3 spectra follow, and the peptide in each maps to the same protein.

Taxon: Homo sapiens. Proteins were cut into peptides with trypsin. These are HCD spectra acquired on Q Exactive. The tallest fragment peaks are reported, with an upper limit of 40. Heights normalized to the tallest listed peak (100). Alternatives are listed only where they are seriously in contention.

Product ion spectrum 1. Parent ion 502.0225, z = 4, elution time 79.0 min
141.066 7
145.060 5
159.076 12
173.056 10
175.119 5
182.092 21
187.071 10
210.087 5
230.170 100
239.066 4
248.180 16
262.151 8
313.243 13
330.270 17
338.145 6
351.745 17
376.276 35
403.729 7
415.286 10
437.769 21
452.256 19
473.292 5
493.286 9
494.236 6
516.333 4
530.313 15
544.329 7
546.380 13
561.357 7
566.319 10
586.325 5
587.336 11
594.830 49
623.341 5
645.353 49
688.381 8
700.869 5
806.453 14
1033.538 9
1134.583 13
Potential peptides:
- GDK(tmt)GETGEQGDRGIK(tmt)	0.99
Fragment assignments:
mz,ion
376.276,y1
546.380,y3
351.745,y4(2+)
437.769,y6(2+)
566.319,y8(2+)
594.830,y9(2+)
645.353,y10(2+)
173.056,b2
530.313,b3
587.336,b4
493.286,y7-NH3(2+)
700.869,y11-H2O(2+)
145.060,a2
141.066,internal TG-H2O
159.076,internal TG
187.071,internal GE
415.286,internal K(tmt)G
473.292,internal DK(tmt)
544.329,internal K(tmt)GE
230.170,cleaved tag

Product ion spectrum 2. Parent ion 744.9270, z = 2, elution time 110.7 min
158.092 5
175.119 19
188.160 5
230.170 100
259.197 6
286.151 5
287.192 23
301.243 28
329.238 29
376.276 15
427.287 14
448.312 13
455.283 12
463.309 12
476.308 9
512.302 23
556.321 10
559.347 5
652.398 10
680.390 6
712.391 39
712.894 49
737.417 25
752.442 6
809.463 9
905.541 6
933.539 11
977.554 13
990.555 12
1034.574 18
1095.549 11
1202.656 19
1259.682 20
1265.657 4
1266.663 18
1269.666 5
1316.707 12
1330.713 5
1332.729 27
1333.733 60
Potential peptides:
- (tmt)-GPAGPAGPVGPVGAR	0.99
Fragment assignments:
mz,ion
175.119,y1
556.321,y6
752.442,y8
809.463,y9
977.554,y11
1034.574,y12
1202.656,y14
287.192,b1
455.283,b3
512.302,b4
680.390,b6
737.417,b7
933.539,b9
990.555,b10
158.092,y1-NH3
286.151,y3-NH3
259.197,a1
427.287,a3
652.398,a6
905.541,a9
230.170,cleaved tag

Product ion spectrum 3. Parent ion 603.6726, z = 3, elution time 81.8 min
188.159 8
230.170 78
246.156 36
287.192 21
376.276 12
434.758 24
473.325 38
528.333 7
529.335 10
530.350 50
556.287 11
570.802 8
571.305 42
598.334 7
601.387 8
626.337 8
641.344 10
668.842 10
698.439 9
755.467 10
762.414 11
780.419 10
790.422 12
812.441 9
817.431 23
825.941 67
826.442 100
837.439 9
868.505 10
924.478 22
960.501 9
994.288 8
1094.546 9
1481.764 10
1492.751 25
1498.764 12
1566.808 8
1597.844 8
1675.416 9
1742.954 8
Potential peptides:
- (tmt)-GPAGERGSP(ox)GPAGPK(tmt)	0.90
Fragment assignments:
mz,ion
376.276,y1
473.325,y2
530.350,y3
601.387,y4
698.439,y5
755.467,y6
868.505,y7
434.758,y7(2+)
287.192,b1
641.344,b5
556.287,b10(2+)
668.842,b13(2+)
780.419,b6-NH3
837.439,b7-NH3
924.478,b8-NH3
1094.546,b10-NH3
230.170,cleaved tag

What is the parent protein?
Collagen alpha-1(I) chain (COL1A1, P02452).

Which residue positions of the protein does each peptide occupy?
GPAGERGSPGPAGPK (506-520), GPAGPAGPVGPVGAR (1070-1084), GDKGETGEQGDRGIK (1094-1108).

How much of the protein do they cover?
Out of 1464 residues, 45; that is 3%.